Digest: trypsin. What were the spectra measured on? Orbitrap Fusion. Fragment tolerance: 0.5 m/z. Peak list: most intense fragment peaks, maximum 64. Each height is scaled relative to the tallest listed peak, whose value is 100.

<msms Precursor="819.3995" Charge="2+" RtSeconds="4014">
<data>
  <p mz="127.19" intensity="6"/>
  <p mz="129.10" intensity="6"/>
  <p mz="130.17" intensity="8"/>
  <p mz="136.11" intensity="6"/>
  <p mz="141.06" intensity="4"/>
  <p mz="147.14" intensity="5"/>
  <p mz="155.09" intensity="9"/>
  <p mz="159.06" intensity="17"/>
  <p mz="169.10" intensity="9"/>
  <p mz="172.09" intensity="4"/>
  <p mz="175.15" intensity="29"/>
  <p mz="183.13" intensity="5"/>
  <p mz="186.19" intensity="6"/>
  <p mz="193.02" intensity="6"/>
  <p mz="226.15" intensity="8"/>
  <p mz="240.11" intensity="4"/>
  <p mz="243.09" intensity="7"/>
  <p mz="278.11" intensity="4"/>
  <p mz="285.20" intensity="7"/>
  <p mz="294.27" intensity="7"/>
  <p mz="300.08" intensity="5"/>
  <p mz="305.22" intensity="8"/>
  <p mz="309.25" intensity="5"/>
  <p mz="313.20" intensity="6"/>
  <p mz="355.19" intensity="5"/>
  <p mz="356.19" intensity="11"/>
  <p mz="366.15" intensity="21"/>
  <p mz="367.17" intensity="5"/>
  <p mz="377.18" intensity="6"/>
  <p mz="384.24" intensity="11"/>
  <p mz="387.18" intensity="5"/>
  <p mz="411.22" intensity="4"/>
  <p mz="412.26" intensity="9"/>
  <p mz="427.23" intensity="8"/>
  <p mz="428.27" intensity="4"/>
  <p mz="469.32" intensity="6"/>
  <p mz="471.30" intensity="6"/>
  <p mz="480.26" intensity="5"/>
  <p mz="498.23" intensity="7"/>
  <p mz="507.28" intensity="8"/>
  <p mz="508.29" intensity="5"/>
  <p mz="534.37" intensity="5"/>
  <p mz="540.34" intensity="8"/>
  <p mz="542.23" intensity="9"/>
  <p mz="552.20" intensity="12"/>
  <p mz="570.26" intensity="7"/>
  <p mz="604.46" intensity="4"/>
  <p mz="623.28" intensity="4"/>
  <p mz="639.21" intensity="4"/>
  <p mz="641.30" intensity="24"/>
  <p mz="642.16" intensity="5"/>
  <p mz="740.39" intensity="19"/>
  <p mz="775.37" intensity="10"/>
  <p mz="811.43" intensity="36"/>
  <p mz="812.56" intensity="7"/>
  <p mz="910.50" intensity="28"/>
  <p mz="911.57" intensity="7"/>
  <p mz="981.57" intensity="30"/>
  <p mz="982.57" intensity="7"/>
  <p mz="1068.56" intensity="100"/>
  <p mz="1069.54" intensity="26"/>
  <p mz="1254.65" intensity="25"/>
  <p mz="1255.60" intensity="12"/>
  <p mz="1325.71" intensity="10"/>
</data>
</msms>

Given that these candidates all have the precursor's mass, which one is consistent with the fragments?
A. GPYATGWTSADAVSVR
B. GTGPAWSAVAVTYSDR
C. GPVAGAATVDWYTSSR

B, GTGPAWSAVAVTYSDR. b and y ions matched to peaks: 2 for A, 16 for B and 3 for C.

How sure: 99%
Annotation:
* 175.15 = y1
* 377.18 = y3
* 540.34 = y4
* 641.30 = y5
* 740.39 = y6
* 811.43 = y7
* 910.50 = y8
* 981.57 = y9
* 1068.56 = y10
* 1254.65 = y11
* 1325.71 = y12
* 313.20 = b4
* 384.24 = b5
* 570.26 = b6
* 623.28 = y5-H2O
* 141.06 = b2-H2O
* 366.15 = b5-H2O
* 552.20 = b6-H2O
* 639.21 = b7-H2O
* 285.20 = a4
* 356.19 = a5
* 542.23 = a6
* 136.11 = immonium Y
* 642.16 = y5 iso1
* 812.56 = y7 iso1
* 911.57 = y8 iso1
* 982.57 = y9 iso1
* 1069.54 = y10 iso1
* 1255.60 = y11 iso1